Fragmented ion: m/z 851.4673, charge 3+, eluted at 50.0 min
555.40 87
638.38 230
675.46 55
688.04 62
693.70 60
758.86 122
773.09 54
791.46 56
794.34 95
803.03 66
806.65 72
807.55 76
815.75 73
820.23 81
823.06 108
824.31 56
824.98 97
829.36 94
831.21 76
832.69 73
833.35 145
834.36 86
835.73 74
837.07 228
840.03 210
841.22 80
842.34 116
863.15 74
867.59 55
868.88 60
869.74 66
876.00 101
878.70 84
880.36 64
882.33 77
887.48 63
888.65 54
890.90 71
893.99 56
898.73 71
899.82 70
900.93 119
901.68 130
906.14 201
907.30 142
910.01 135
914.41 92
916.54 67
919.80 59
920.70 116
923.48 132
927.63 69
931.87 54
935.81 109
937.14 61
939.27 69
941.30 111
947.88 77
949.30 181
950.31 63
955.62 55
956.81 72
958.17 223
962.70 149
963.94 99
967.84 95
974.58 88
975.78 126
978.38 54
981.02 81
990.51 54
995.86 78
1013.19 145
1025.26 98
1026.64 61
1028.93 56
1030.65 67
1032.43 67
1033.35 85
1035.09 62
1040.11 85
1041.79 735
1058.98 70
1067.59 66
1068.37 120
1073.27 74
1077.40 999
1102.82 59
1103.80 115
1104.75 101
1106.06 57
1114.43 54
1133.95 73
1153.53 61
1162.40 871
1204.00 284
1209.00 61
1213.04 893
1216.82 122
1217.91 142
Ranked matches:
#1 KTGIAGTLFLQALESRLDNSVYR 0.99
Modified residues: none
Formula: C113H186N32O35
Monoisotopic mass: 2551.3758 Da
Cleavages seen: 8 of 22
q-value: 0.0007
Protein match: Small ribosomal subunit protein uS4 (rpsD, Q4A9B0)
Position in protein: 80-102
Neutral mass: 2551.380 Da
Fragment annotation:
y19++	1077.40
y22++	1213.04
y21++	1162.40
y18++	1041.79
y5	638.38
b18++	958.17
y15++	906.14
y16++	962.70
y17++	1013.19
y9++ or y14+++	555.40

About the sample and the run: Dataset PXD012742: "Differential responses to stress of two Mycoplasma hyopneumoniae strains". Species listed for the study: Mesomycoplasma hyopneumoniae J and Mesomycoplasma hyopneumoniae 7448. Conditions of this sample: strain: 7448; treatment: control (no stress). The peptides result from digestion with trypsin. MS2 spectra: CID, acquired on LTQ Orbitrap Elite. MS2 resolution: low (0.5 m/z tolerance).